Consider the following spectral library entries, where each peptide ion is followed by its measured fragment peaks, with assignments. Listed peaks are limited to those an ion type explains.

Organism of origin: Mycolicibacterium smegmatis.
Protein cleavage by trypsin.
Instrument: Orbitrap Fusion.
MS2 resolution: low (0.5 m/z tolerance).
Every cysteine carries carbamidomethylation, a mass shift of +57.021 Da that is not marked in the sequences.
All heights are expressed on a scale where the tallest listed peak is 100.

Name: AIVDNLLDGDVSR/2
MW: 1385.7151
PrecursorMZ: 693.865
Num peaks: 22
157.08 82 a2+
175.12 26 y1+
185.12 100 b2+
284.27 33 b3+
361.16 31 y3+
399.27 10 b4+
496.14 11 b5-NH3+
533.26 51 y5+
534.25 13 y5+ 13C
648.27 54 y6+
761.38 93 y7+
762.44 23 y7+ 13C
874.45 19 y8+
893.47 11 b9-H2O+
894.48 12 b9-NH3+
971.51 13 y9-NH3+
988.47 33 y9+
1008.53 10 b10-H2O+
1103.56 37 y10+
1104.46 23 y10+ 13C
1202.63 34 y11+
1203.72 16 y11+ 13C
Estimated confidence: almost certain, 99%

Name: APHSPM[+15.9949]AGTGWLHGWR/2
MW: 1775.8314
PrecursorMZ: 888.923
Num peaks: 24
141.08 32 a2+
158.07 17 y1-NH3+
169.02 19 b2+
175.15 66 y1+
288.12 100 b3-H2O+
306.17 71 b3+
365.28 37 a4+
375.16 44 b4-H2O+
393.18 66 b4+
394.16 25 b4+ 13C
418.33 47 y3+
555.26 54 y4+
668.36 27 y5+
692.96 71 y12++
708.43 22 b7+
736.61 27 y13++
796.12 87 y14-H2O++
853.62 31 y15++
880.21 39 prec-H2O++
1069.52 28 y9+
1070.66 22 y9+ 13C
1140.71 38 y10+
1141.54 26 y10+ 13C
1384.77 30 y12+
Estimated confidence: almost certain, 99%